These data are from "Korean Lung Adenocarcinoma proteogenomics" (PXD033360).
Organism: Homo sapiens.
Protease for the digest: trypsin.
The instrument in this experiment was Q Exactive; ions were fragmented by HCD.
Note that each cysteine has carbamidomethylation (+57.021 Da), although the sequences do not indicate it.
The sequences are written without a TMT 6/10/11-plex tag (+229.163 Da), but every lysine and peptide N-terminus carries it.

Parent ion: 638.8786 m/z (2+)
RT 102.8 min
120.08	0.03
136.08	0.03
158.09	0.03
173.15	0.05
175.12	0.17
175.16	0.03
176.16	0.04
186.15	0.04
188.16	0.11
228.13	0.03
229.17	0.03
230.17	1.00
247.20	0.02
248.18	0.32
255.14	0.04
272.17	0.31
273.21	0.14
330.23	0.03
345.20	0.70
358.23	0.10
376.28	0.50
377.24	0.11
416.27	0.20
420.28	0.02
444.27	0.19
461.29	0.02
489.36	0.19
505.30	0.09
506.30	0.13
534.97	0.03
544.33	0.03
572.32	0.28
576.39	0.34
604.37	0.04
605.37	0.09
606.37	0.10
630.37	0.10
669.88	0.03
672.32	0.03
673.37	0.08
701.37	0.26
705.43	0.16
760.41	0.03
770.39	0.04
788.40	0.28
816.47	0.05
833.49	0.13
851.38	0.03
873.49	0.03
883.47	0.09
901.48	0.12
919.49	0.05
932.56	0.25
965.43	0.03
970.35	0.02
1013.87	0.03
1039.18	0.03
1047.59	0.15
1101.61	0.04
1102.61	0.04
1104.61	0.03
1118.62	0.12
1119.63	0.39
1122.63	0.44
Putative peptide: DVQESLK
How sure: high, 99%
Modifications: only the fixed ones
Calculated monoisotopic mass: 1275.7440 Da
Explained intensity: 59%
Organism: Homo sapiens
Observed mass: 1275.743 Da
Annotated peaks: {"internal VQ": 228.13, "tag ion": 230.17, "b1": 345.20, "y1": 376.28, "a2": 416.27, "b2": 444.27, "y2": 489.36, "a3": 544.33, "b3": 572.32, "y3": 576.39, "parent-NH3^2": 630.37, "a4": 673.37, "b4": 701.37, "y4": 705.43, "a5": 760.41, "b5-H2O": 770.39, "b5": 788.40, "y5-NH3": 816.47, "y5": 833.49, "a6": 873.49, "b6-H2O": 883.47, "b6": 901.48, "y6": 932.56}